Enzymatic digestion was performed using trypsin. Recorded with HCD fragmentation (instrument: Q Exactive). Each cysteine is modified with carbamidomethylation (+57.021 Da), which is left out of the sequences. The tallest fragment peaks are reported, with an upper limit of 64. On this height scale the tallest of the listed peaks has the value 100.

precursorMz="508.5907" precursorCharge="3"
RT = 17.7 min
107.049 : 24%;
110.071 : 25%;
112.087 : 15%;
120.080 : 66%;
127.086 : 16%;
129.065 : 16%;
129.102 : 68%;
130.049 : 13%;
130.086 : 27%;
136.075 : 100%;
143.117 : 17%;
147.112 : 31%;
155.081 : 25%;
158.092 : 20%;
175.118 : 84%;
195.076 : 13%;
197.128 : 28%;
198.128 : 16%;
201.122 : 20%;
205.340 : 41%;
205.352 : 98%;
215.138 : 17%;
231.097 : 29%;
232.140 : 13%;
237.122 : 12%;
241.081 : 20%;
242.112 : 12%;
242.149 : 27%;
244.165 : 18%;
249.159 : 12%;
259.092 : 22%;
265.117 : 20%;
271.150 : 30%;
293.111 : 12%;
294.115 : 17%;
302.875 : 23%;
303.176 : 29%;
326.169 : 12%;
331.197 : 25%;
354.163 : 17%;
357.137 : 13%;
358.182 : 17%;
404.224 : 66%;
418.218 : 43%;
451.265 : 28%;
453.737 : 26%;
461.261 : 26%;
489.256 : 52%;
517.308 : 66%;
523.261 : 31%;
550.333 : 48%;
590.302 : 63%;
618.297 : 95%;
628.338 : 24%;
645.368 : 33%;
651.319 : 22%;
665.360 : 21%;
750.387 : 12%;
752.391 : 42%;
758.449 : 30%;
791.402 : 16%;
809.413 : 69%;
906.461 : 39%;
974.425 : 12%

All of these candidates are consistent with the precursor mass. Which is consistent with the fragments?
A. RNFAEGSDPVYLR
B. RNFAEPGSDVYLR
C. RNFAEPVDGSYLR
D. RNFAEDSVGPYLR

Answer: B (RNFAEPGSDVYLR). How many b and y ions does each candidate match? 10 for A, 14 for B, 10 for C and 9 for D.

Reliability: 99%
Identified fragments:
  112.087 imm(R-NH3)
  120.080 imm(F)
  136.075 imm(Y)
  158.092 y1-NH3
  175.118 y1
  242.112 PGS internal
  271.150 b2
  357.137 PGSD internal
  358.182 b6++
  418.218 b3
  451.265 y3
  453.737 y8++
  461.261 a4
  489.256 b4
  550.333 y4
  590.302 a5
  618.297 b5
  665.360 y5
  752.391 y6
  791.402 y7-H2O
  809.413 y7
  906.461 y8
  974.425 b9